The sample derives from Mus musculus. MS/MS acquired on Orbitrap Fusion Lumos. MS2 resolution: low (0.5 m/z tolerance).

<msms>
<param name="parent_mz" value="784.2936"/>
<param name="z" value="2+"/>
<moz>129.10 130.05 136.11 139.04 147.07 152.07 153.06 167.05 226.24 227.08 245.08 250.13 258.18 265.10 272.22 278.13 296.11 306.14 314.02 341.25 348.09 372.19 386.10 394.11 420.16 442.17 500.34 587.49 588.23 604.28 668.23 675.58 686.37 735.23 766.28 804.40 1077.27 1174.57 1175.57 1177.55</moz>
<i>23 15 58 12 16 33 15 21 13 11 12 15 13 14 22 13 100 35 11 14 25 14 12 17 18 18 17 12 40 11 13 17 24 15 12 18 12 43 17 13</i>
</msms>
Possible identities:
* S(+79.97)PEPSADESPDNDK | 99%
Mods: phosphorylation on S1; Theoretical neutral mass: 1566.5723 Da; Mass error: +0.2 ppm; Intensity explained: 42%; Backbone bonds with an ion: 5 of 13; Source protein: Homeobox protein Nkx-2.2 (Nkx2-2, P42586); Species: Mus musculus; Precursor neutral mass: 1566.573 Da; Residues whose order the peaks leave open: S1-P2, P4-D7, E8-S9, P10-D13
Fragment ions: y1-H2O at 129.10; y1 at 147.07; b2-H3PO4 at 167.05; y2-NH3 at 245.08; b2 at 265.10; b3-H3PO4 at 296.11; b3 at 394.11; y5 at 588.23; precursor-H3PO4(2+) at 735.23; y7 at 804.40; b10 or y10 at 1077.27; y11 at 1174.57; y11+i at 1175.57